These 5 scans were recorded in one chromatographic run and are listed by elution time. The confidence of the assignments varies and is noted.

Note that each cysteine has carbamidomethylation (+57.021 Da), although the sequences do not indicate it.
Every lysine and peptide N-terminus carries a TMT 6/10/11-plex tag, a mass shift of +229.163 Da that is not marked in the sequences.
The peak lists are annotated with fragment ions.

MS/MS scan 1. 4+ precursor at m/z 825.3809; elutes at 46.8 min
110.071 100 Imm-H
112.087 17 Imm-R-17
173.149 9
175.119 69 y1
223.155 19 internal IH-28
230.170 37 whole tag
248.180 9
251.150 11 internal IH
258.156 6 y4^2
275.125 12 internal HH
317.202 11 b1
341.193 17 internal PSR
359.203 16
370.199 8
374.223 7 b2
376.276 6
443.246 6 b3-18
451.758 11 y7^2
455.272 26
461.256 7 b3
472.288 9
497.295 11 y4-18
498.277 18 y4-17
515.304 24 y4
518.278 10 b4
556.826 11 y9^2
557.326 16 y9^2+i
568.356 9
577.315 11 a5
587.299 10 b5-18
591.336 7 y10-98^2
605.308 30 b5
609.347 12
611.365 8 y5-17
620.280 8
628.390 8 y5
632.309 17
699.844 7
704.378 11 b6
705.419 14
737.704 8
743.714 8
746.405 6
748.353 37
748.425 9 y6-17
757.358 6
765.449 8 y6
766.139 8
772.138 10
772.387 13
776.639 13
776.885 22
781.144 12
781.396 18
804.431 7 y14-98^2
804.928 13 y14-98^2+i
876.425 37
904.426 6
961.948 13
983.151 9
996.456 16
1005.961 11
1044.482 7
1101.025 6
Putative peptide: SGSGSVGNGSSRYS[Phospho]PSQNS[Phospho]PIHHIPSRR isolated at M+1
P(correct): 0.45
Also possible: SGSGSVGN[Deamidated]GSSRY[Phospho]S[Phospho]PSQNSPIHHIPSRR (confidence 0.15); SGSGSVGNGS[Phospho]SRYSPSQNS[Phospho]PIHHIPSRR isolated at M+1 (confidence 0.10); SGSGSVGNGSS[Phospho]RYSPSQNS[Phospho]PIHHIPSRR isolated at M+1 (confidence 0.10)

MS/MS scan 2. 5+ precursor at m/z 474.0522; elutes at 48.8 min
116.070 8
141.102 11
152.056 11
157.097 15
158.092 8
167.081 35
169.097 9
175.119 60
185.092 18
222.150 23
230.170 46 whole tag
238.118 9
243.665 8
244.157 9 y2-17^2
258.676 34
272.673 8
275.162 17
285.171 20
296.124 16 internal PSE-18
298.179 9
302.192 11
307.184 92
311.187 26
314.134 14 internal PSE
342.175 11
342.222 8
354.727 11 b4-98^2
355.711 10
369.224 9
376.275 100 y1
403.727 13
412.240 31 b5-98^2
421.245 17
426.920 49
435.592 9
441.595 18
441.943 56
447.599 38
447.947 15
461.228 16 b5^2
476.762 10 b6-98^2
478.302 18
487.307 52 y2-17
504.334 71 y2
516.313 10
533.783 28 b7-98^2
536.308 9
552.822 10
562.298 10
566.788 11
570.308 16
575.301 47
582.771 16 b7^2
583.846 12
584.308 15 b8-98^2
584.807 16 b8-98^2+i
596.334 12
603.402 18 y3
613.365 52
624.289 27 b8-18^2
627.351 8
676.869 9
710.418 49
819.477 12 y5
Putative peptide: RRPS[Phospho]DENTIAPSEVQK isolated at M+1
P(correct): 0.99
Elemental formula: C91[13C]8H168N27[15N]2O35P | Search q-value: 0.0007 | Order taken from the database: R1-D5, E6-N7, T8-P11, S12-E13

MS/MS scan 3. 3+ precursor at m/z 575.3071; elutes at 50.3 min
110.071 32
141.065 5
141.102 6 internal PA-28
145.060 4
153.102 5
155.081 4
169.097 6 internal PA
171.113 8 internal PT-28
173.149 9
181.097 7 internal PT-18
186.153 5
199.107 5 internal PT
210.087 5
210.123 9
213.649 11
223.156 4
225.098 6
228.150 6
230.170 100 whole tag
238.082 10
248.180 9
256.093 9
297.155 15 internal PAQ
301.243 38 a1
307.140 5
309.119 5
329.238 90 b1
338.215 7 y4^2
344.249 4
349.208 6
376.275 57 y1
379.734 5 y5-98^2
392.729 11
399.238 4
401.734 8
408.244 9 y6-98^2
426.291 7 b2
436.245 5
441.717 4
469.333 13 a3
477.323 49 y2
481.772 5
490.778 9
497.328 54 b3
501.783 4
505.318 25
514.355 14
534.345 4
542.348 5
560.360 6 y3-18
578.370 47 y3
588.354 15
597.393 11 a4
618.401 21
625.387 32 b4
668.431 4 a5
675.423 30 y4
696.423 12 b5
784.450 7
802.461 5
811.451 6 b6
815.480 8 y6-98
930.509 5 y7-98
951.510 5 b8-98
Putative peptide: VPAQAN[Deamidated]GT[Phospho]PTTK
P(correct): 0.90
Elemental formula: C66[13C]8H125N16[15N]2O26P | Precursor error: +2.1 ppm | Order taken from the database: G7-T8

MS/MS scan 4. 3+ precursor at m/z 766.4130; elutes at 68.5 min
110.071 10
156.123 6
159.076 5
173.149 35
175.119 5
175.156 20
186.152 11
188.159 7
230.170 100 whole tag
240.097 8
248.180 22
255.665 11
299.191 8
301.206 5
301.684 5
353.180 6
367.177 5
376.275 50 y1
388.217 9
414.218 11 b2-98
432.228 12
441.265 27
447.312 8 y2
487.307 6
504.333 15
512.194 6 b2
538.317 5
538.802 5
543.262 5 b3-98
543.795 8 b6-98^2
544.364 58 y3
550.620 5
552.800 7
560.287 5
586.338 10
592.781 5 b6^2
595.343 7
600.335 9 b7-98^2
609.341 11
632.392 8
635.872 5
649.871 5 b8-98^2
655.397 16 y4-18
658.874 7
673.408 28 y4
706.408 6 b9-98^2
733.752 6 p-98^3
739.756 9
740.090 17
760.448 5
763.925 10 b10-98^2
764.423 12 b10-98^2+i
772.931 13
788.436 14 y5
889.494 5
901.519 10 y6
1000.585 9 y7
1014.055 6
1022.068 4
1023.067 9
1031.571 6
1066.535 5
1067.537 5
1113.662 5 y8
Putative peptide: S[Phospho]DEEGKLVIDEPAK
P(correct): 0.99
Elemental formula: C89[13C]12H169N19[15N]3O35P | Precursor error: -0.0 ppm | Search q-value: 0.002 | Order taken from the database: S1-D2, E3-K6

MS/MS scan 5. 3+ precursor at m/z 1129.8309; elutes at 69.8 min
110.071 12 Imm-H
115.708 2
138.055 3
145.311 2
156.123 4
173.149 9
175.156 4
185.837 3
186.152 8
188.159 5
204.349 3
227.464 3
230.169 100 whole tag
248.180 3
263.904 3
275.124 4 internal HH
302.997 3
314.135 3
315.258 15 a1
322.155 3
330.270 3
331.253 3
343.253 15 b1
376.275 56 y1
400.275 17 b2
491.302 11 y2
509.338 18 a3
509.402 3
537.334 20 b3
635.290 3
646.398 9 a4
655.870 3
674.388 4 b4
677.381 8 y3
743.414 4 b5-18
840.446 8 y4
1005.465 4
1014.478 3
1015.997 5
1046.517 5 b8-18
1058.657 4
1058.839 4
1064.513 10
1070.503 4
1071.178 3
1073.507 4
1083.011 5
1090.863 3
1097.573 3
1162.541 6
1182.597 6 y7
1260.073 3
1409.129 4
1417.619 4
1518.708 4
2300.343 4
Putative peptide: IGHHSTSDDS[Phospho]SAYRS[Phospho]VDEVNYWDK isolated at M+1
P(correct): 0.10
Also possible: IGHHS[Phospho]TSDDSSAYRS[Phospho]VDEVNYWDK isolated at M+1 (confidence 0.05); IGHHSTSDDS[Phospho]SAY[Phospho]RSVDEVNYWDK isolated at M+1 (confidence 0.05); IGHHSTSDDS[Phospho]S[Phospho]AYRSVDEVNYWDK isolated at M+1 (confidence 0.05)
The site of the modification is ambiguous.

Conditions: Sample from Homo sapiens. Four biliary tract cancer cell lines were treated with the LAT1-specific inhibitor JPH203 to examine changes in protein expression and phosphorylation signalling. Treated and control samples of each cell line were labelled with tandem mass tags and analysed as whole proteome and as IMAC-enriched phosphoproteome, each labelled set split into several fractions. Conditions of this sample: strain: HuCCT1; material: biliary tract cancer cells; extract: IMAC phosphopeptide enrichment. Proteolytic enzyme: trypsin. Recorded on Q Exactive.